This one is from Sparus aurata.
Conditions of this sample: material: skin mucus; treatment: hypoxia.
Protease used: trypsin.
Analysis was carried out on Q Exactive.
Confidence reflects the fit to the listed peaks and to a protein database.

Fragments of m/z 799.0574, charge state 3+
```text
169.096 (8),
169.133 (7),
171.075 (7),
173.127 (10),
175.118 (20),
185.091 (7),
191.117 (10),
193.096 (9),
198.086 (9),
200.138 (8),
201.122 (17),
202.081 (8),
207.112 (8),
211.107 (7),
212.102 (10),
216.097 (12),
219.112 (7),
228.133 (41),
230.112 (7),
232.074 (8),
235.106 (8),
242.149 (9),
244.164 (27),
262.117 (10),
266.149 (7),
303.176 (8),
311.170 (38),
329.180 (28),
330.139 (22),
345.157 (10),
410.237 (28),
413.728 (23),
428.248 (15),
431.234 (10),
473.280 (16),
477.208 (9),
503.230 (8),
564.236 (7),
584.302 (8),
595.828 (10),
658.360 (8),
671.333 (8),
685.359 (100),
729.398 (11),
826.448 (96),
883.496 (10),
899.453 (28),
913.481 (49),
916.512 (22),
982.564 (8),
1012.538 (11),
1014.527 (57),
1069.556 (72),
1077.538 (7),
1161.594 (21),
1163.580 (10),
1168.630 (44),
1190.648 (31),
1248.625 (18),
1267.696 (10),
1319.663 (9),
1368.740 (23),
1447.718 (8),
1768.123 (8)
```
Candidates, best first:
1. NSQFSPSSLGAASFTSPANLQQR | high
Formula: C102H159N31O36 | Theoretical neutral mass: 2394.1564 Da | Precursor mass error: -2.5 ppm | Share of listed intensity explained: 34% | Backbone bonds with an ion: 16 of 22 | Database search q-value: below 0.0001 | Precursor neutral mass: 2394.150 Da
Identified fragments: 175.118 [y(1)] | 303.176 [y(2)] | 431.234 [y(3)] | 658.360 [y(5)] | 729.398 [y(6)] | 826.448 [y(7)] | 413.728 [y(7)(2+)] | 913.481 [y(8)] | 1014.527 [y(9)] | 1161.594 [y(10)] | 1248.625 [y(11)] | 1319.663 [y(12)] | 1447.718 [y(14)] | 202.081 [b(2)] | 330.139 [b(3)] | 477.208 [b(4)] | 564.236 [b(5)] | 212.102 [AAS-H2O internal] | 230.112 [AAS internal] | 242.149 [LGA internal]
Probable co-eluting peptide: VQTVVGLVDPDQLGR [z=2] - 228.133 [b(2)] | 329.180 [b(3)] | 428.248 [b(4)] | 473.280 [y(4)] | 685.359 [y(6)] | 899.453 [y(8)] | 1012.538 [y(9)] | 1069.556 [y(10)] | 1168.630 [y(11)] | 1267.696 [y(12)] | 1368.740 [y(13)]